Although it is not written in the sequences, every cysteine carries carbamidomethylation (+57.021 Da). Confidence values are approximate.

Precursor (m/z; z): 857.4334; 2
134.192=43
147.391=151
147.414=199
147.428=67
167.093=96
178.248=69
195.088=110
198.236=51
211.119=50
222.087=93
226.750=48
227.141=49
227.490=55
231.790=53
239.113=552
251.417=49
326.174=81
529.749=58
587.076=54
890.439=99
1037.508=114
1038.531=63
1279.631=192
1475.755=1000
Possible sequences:
- THPVEIFYTPQPER | 0.90
Modifications: none
Calculated monoisotopic mass: 1712.8522 Da
Mass error: +0.0 ppm
Backbone bonds with an ion: 4 of 13
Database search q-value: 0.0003
Stretches of unproven order: T1-H2, P3-V4, E5-I6, Y8-R14
Peaks accounted for: a2 at 211.119; b2 at 239.113; internal PVE at 326.174; y7 at 890.439; y8 at 1037.508; y10 at 1279.631; y12 at 1475.755

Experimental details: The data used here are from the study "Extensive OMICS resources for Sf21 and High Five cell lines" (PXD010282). Organisms in this study: Spodoptera frugiperda and Trichoplusia ni. Sample conditions: strain: High Five; material: cells; extract: tryptic peptides, high pH reversed-phase prefractionated; method: MaxQuant Andromeda peak list, HCD FTMS. Proteolysis was carried out with trypsin. Multiply charged fragments may be listed at their singly charged m/z, since the data were charge-deconvoluted.